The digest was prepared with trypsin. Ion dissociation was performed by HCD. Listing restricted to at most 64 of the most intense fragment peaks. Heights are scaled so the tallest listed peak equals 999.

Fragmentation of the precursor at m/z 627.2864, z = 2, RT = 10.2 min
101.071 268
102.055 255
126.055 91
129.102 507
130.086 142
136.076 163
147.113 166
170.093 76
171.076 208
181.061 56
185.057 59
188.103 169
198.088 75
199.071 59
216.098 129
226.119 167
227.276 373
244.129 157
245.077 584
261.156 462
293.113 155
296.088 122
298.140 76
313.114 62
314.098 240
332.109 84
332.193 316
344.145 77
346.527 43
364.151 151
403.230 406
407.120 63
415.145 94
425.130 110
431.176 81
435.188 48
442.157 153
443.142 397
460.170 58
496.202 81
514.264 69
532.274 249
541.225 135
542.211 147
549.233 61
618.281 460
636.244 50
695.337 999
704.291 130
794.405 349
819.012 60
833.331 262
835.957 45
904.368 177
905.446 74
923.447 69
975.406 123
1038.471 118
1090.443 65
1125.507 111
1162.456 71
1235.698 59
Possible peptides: {"QSDEVYEAANK": "99%"}
Modified residues: none
Elemental formula: C52H80N14O22
Monoisotopic mass: 1252.5572 Da
Precursor error: +0.9 ppm
Matched intensity: 82%
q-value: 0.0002
Measured neutral mass: 1252.558 Da
Cleavage: one end was not made by the enzyme
Peak annotations:
101.071 268 a1
102.055 255 immonium E
126.055 91 n/a
129.102 507 y1-H2O
130.086 142 y1-NH3
136.076 163 immonium Y
147.113 166 y1
170.093 76 n/a
171.076 208 n/a
181.061 56 n/a
185.057 59 n/a
188.103 169 a2
198.088 75 b2-H2O
199.071 59 b2-NH3
216.098 129 b2
226.119 167 n/a
227.276 373 n/a
244.129 157 y2-NH3
245.077 584 internal DE
261.156 462 y2
293.113 155 internal YE
296.088 122 n/a
298.140 76 n/a
313.114 62 b3-H2O
314.098 240 b3-NH3
332.109 84 internal SDE
332.193 316 y3
344.145 77 internal DEV
346.527 43 n/a
364.151 151 internal YEA
403.230 406 y4
407.120 63 n/a
415.145 94 n/a
425.130 110 n/a
431.176 81 internal SDEV
435.188 48 internal YEAA
442.157 153 b4-H2O
443.142 397 b4-NH3
460.170 58 b4
496.202 81 n/a
514.264 69 y5-H2O
532.274 249 y5
541.225 135 b5-H2O
542.211 147 b5-NH3
549.233 61 n/a
618.281 460 precursor-H2O 2+
636.244 50 n/a
695.337 999 y6
704.291 130 b6-H2O
794.405 349 y7
819.012 60 n/a
833.331 262 b7-H2O
835.957 45 n/a
904.368 177 b8-H2O
905.446 74 y8-H2O
923.447 69 y8
975.406 123 b9-H2O
1038.471 118 y9
1090.443 65 b10-NH3
1125.507 111 y10
1162.456 71 n/a
1235.698 59 n/a